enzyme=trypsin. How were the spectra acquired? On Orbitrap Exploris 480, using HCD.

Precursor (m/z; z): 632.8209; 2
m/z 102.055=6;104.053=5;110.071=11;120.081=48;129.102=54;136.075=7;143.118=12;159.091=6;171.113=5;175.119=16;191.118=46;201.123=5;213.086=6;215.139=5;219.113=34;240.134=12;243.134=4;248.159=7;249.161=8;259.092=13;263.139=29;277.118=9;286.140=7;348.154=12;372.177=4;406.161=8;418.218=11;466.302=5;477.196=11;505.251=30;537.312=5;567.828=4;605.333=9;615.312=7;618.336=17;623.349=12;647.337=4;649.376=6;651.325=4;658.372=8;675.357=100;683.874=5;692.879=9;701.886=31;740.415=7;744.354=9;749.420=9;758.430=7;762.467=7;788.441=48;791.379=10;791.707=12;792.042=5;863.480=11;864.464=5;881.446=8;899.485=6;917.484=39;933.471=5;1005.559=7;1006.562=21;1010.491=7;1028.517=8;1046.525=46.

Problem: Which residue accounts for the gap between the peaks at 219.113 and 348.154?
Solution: Here the gap is 129.041, a match for glutamate (E) with its residue mass of 129.043.

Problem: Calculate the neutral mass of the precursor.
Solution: Mass (neutral) 1263.627 Da, computed as (m/z − 1.00728) × 2.

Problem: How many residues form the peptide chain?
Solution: Peptide length = 11 residues.

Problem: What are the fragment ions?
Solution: 102.055 = imm(E); 120.081 = imm(F); 143.118 = internal LG-CO; 159.091 = imm(W); 171.113 = internal LG; 175.119 = y1; 191.118 = a2; 201.123 = internal LS; 215.139 = internal EL-CO; 219.113 = b2; 243.134 = internal EL; 259.092 = internal EE; 277.118 = internal FE; 348.154 = b3; 372.177 = internal EEL; 406.161 = internal FEE; 418.218 = y3; 477.196 = b4; 505.251 = y4; 618.336 = y5; 675.357 = y6; 788.441 = y7; 917.484 = y8; 1028.517 = y9-H2O; 1046.525 = y9

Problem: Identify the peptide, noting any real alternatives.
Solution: AFEELGLSGWR (prob. 99%)